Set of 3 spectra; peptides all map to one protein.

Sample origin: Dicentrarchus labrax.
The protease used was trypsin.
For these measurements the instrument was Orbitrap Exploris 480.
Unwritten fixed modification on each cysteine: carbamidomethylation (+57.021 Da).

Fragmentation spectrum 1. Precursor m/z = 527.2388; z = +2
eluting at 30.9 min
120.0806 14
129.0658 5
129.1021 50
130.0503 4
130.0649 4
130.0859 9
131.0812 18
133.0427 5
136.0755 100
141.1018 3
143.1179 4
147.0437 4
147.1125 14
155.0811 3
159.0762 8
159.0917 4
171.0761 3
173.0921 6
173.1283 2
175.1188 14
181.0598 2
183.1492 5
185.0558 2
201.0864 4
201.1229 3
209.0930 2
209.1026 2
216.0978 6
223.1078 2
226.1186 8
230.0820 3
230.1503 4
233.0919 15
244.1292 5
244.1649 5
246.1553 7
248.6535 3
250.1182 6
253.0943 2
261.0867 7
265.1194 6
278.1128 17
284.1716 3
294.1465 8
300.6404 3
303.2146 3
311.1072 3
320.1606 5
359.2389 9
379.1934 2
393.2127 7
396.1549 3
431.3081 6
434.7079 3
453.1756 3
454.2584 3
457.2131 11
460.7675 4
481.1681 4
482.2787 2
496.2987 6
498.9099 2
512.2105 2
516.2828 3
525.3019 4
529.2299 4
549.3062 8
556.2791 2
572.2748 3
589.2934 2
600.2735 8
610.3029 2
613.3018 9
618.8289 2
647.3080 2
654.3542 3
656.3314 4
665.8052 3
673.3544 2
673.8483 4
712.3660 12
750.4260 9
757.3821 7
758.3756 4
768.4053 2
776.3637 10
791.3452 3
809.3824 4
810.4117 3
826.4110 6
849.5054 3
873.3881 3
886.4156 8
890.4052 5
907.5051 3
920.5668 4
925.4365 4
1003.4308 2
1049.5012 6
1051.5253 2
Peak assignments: 147.1125 -> y1 +K, 294.1465 -> y2 +M[Oxidation], 457.2131 -> y3 +Y, 556.2791 -> y4 +V, 613.3018 -> y5 +G, 776.3637 -> y6 +Y, 890.4052 -> y7 +N, 278.1128 -> b2 +YN, 129.1021 -> y1-H2O, 130.0859 -> y1-NH3, 230.1503 -> y2-CH4SO, 393.2127 -> y3-CH4SO, 549.3062 -> y5-CH4SO, 712.3660 -> y6-CH4SO, 826.4110 -> y7-CH4SO, 261.0867 -> b2-NH3, 481.1681 -> b4-NH3, 250.1182 -> a2, 320.1606 -> internal-YGV, 136.0755 -> Y immonium
Best candidate: YNYGVYM[Oxidation]K (99%)

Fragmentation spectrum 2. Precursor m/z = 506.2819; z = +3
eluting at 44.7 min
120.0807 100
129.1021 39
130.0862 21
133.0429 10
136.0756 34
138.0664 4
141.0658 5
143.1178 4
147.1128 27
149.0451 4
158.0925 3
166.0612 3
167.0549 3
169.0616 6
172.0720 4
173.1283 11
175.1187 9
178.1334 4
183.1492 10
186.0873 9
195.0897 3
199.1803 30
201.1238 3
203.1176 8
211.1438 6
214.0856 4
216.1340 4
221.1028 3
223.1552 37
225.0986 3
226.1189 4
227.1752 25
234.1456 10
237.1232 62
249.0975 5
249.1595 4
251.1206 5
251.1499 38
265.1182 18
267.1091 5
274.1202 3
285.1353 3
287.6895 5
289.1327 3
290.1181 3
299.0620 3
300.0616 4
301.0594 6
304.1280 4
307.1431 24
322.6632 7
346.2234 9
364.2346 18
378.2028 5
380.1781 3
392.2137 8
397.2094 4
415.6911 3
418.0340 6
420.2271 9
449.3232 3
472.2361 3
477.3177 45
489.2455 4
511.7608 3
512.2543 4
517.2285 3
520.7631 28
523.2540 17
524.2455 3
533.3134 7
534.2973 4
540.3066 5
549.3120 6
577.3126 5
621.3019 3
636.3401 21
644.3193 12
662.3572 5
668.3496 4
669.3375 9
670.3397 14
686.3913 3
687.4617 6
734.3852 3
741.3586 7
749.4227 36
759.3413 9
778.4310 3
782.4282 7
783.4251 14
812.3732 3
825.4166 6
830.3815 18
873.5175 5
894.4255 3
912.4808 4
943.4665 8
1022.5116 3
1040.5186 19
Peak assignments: 147.1128 -> y1 +K, 307.1431 -> y2 +C, 420.2271 -> y3 +I, 644.3193 -> y5 +HS, 322.6632 -> y5^2+, 759.3413 -> y6 +D, 380.1781 -> y6^2+, 830.3815 -> y7 +A, 415.6911 -> y7^2+, 943.4665 -> y8 +L, 472.2361 -> y8^2+, 1040.5186 -> y9 +P, 520.7631 -> y9^2+, 251.1499 -> b2 +HL, 364.2346 -> b3 +I, 477.3177 -> b4 +L, 287.6895 -> b5^2+ +P, 687.4617 -> b6 +L, 873.5175 -> b8 +AD, 549.3120 -> b10^2+ +HS, 129.1021 -> y1-H2O, 130.0862 -> y1-NH3, 289.1327 -> y2-H2O, 290.1181 -> y2-NH3, 489.2455 -> y4-H2O, 812.3732 -> y7-H2O, 1022.5116 -> y9-H2O, 511.7608 -> y9-H2O^2+, 512.2543 -> y9-NH3^2+, 346.2234 -> b3-H2O, 540.3066 -> b10-H2O^2+, 223.1552 -> a2, 449.3232 -> a4, 397.2094 -> internal-PLAD, 621.3019 -> internal-PLADHS, 133.0429 -> C(cam) immonium
Best candidate: HLILPLADHSICK (99%)
Further peaks fit a co-eluting peptide: TYLIMGTSK, charge 2, m/z 507.27; its peaks: 234.1456 -> y2, 265.1182 -> b2, 378.2028 -> b3, 392.2137 -> y4, 523.2540 -> y5, 636.3401 -> y6, 749.4227 -> y7, 912.4808 -> y8

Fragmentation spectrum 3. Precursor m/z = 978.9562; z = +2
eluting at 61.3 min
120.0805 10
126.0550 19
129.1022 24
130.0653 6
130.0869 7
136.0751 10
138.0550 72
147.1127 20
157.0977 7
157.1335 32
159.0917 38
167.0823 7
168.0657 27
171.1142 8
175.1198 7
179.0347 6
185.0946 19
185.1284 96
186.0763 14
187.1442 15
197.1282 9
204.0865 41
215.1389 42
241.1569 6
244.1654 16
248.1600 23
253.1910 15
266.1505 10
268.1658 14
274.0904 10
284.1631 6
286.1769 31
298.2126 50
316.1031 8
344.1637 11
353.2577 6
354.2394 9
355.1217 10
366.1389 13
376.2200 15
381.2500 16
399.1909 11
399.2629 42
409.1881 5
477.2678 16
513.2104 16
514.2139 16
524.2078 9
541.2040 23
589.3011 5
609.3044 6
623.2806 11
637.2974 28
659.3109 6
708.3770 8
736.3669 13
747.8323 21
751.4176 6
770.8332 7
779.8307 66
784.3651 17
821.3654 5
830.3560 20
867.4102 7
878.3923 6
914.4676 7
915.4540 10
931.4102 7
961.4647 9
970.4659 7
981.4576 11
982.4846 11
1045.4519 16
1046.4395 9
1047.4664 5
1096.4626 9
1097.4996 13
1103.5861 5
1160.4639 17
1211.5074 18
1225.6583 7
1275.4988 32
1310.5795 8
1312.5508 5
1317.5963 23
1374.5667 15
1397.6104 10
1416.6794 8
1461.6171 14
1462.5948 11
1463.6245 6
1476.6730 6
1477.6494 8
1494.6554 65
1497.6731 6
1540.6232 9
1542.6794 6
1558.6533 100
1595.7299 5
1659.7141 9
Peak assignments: 147.1127 -> y1 +K, 248.1600 -> y2 +T, 376.2200 -> y4 +GA, 477.2678 -> y5 +T, 637.2974 -> y6 +C, 784.3651 -> y7 +F, 931.4102 -> y8 +M[Oxidation], 1045.4519 -> y9 +N, 1160.4639 -> y10 +D, 1275.4988 -> y11 +D, 1374.5667 -> y12 +V, 1461.6171 -> y13 +S, 1558.6533 -> y14 +P, 779.8307 -> y14^2+, 1659.7141 -> y15 +T, 830.3560 -> y15^2+, 185.1284 -> b2 +IA, 298.2126 -> b3 +L, 399.2629 -> b4 +T, 129.1022 -> y1-H2O, 130.0869 -> y1-NH3, 867.4102 -> y8-CH4SO, 514.2139 -> y9-H2O^2+, 1211.5074 -> y11-CH4SO, 1397.6104 -> y13-CH4SO, 1494.6554 -> y14-CH4SO, 1540.6232 -> y14-H2O, 747.8323 -> y14-CH4SO^2+, 770.8332 -> y14-H2O^2+, 878.3923 -> y16-NH3^2+, 381.2500 -> b4-H2O, 1463.6245 -> b13-NH3, 157.1335 -> a2, 187.1442 -> internal-LT-CO, 197.1282 -> internal-LT-H2O, 215.1389 -> internal-LT, 266.1505 -> internal-PSV-H2O, 268.1658 -> internal-ALT-H2O, 284.1631 -> internal-PSV, 286.1769 -> internal-ALT, 399.1909 -> internal-PSVD, 120.0805 -> F immonium
Best candidate: IALTPSVDDNM[Oxidation]FCTGATK (99%)

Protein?
Haptoglobin (hp, A0A1Z1ED57).

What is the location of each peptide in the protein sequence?
HLILPLADHSICK (203-215), IALTPSVDDNMFCTGATK (221-238), YNYGVYMK (277-284).

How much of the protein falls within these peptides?
The sequence coverage is 39 of 319 residues, equal to 12%.